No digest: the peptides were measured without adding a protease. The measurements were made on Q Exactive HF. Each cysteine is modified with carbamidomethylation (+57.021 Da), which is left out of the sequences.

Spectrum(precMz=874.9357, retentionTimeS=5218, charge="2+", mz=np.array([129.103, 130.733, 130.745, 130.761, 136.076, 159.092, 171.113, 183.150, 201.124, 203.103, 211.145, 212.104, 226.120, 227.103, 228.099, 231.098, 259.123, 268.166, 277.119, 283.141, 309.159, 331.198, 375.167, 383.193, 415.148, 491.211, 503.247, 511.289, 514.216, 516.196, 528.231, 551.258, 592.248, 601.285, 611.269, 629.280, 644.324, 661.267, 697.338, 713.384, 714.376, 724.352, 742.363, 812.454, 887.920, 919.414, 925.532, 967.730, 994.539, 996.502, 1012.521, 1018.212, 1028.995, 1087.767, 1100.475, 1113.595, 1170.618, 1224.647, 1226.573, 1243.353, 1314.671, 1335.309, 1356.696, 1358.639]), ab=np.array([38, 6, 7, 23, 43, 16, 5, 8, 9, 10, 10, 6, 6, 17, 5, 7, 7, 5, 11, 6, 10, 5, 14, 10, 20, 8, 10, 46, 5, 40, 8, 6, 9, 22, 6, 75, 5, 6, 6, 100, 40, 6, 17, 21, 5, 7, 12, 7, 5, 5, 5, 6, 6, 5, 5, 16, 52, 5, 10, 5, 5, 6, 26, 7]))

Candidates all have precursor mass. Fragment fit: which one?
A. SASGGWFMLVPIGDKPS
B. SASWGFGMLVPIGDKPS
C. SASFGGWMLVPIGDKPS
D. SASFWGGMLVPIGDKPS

SASFWGGMLVPIGDKPS, labeled D. For the b and y ions, the match counts are 6 for A, 7 for B, 7 for C and 9 for D.

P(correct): 99%
Peak identities: 713.384 -> y7; 1170.618 -> y12; 511.289 -> PIGDK internal; 1356.696 -> y13; 812.454 -> y8; 1113.595 -> y11; 159.092 -> immonium W; 375.167 -> b4-H2O; 925.532 -> y9; 203.103 -> y2; 383.193 -> PIGD internal; 503.247 -> y5; 919.414 -> b9-H2O; 331.198 -> y3; 268.166 -> PIG internal; 228.099 -> b3-H2O